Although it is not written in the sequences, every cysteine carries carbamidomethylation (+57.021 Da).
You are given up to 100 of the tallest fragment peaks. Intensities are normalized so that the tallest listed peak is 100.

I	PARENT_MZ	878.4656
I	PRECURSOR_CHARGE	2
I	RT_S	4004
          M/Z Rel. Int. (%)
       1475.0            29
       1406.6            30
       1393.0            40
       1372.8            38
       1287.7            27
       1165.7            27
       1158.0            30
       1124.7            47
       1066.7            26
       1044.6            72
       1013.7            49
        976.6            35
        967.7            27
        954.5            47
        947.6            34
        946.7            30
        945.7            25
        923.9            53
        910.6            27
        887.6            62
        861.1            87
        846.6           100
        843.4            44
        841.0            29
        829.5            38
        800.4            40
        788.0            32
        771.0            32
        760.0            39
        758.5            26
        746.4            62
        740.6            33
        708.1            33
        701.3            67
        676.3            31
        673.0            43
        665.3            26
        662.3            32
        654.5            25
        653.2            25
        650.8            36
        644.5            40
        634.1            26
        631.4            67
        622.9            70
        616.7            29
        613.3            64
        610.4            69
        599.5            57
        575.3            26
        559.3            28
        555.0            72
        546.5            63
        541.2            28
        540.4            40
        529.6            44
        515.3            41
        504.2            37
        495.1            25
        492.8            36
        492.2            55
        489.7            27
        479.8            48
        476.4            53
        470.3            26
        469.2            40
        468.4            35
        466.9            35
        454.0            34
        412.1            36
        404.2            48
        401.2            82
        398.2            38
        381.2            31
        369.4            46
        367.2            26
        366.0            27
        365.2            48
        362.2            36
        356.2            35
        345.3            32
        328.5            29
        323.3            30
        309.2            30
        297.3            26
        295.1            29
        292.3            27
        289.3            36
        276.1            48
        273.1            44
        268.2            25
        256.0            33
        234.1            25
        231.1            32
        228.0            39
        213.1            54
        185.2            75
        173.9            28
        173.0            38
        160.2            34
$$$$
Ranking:
1) ILGGGSNLVVSDSGVPER (confidence 0.90)
Modified residues: none
Chemical formula: C74H126N22O27
Monoisotopic mass: 1754.9163 Da
Error: +0.2 ppm
Share of listed intensity explained: 12%
Protein: UDP-N-acetylenolpyruvoylglucosamine reductase (murB, Q9RWN8)
Position in protein: 46-63
Organism: Deinococcus radiodurans
Fragment assignments:
b4-H2O	323.3
b5	398.2
y3	401.2
b7	599.5
y6	644.5
y8	846.6
b10	910.6
y9	945.7
y10	1044.6

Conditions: The sample was digested using trypsin. The spectra were recorded with HCD fragmentation. MS2 resolution: low (0.5 m/z tolerance).